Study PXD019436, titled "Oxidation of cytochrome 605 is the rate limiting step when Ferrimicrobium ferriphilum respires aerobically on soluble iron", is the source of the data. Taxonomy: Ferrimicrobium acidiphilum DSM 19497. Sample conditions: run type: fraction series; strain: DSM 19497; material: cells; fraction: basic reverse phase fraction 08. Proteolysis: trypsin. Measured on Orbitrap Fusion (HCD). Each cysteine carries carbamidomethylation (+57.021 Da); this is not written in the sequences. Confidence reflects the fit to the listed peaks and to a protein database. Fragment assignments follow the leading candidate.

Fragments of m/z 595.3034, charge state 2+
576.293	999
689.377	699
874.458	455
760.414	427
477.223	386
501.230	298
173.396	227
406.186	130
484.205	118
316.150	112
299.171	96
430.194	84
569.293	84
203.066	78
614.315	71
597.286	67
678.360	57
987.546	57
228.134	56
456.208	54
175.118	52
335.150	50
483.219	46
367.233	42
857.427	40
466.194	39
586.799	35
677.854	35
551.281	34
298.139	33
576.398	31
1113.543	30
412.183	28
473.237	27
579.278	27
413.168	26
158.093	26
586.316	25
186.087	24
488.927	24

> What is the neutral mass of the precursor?
Computed: 1188.592 Da. Method: (m/z − 1.00728) × 2.

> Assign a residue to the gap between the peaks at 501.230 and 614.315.
The peaks are 113.085 apart, matching leucine or isoleucine (L/I) with residue mass 113.084.

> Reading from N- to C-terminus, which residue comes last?
Arginine (R).

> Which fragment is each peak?
175.118 y1 | 335.150 y2 | 406.186 y3 | 477.223 y4 | 576.293 y5 | 689.377 y6 | 760.414 y7 | 874.458 y8 | 987.546 y9 | 203.066 b2 | 316.150 b3 | 430.194 b4 | 501.230 b5 | 614.315 b6 | 158.093 y1-NH3 | 857.427 y8-NH3 | 298.139 b3-H2O | 412.183 b4-H2O | 413.168 b4-NH3 | 483.219 b5-H2O | 484.205 b5-NH3 | 597.286 b6-NH3 | 473.237 a5 | 586.316 a6 | 186.087 int. NA | 228.134 int. LN | 299.171 int. LNA

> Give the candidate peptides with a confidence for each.
SDLNAIVAACR
ID confidence: high, 99%

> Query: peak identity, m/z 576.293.
The peak at m/z 576.293 belongs to y5, i.e. the last 5 residues (VAACR), charge 1+.

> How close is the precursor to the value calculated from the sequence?
A theoretical m/z of 595.3033 puts the error at +0.1 ppm.

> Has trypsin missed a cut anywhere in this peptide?
Zero.

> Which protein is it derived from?
Acetophenone carboxylase delta subunit (apc4, A0A0D8FXP2), residues 188 to 198.